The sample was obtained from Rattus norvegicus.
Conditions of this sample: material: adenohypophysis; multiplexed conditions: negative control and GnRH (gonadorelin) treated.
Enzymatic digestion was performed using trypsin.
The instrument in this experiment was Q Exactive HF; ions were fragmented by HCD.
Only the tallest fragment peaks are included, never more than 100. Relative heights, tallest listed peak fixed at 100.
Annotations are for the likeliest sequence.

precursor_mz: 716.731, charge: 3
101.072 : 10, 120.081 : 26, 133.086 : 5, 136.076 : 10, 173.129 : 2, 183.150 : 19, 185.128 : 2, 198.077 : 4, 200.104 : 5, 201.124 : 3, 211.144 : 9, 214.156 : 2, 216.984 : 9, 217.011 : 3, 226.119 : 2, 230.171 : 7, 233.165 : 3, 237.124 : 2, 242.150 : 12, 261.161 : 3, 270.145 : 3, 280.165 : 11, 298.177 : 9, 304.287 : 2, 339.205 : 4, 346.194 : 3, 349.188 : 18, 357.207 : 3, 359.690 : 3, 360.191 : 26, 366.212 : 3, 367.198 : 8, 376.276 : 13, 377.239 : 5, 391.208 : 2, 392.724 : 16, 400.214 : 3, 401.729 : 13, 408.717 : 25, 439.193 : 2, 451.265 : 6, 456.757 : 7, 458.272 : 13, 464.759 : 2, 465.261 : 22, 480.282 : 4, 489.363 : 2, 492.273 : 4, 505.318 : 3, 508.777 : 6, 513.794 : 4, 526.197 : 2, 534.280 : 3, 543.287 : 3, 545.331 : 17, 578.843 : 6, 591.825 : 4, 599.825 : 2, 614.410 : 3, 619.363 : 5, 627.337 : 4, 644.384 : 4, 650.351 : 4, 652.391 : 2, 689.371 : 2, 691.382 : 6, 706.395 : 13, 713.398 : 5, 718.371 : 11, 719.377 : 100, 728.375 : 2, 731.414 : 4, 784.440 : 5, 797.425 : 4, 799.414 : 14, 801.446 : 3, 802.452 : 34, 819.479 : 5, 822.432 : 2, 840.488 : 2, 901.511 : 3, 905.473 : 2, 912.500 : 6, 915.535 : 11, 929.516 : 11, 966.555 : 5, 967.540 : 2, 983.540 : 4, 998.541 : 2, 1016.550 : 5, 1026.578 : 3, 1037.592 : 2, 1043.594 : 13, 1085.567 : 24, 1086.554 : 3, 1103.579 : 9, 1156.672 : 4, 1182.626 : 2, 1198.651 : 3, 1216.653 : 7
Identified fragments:
mz,ion
101.072,imm(Q)
120.081,imm(F)
136.076,imm(Y)
230.171,whole tag
376.276,y1
401.729,y5-NH3++
505.318,y2
619.363,y3
627.337,b3
689.371,y4-NH3
706.395,y4
728.375,b4
799.414,b5
802.452,y5-NH3
819.479,y5
912.500,b6
966.555,y6
983.540,b7
1037.592,y7
1182.626,b9
Best match: (tmt)-SFYTAIAQAFLSNEK(tmt) - 0.98
Chemical formula: C94[13C]8H156N20[15N]2O28 | Theoretical neutral mass: 2147.1669 Da | Share of listed intensity explained: 23% | Bonds covered: 12 of 14 | Neutral mass: 2147.171 Da | Order not shown by the fragments: S1-Y3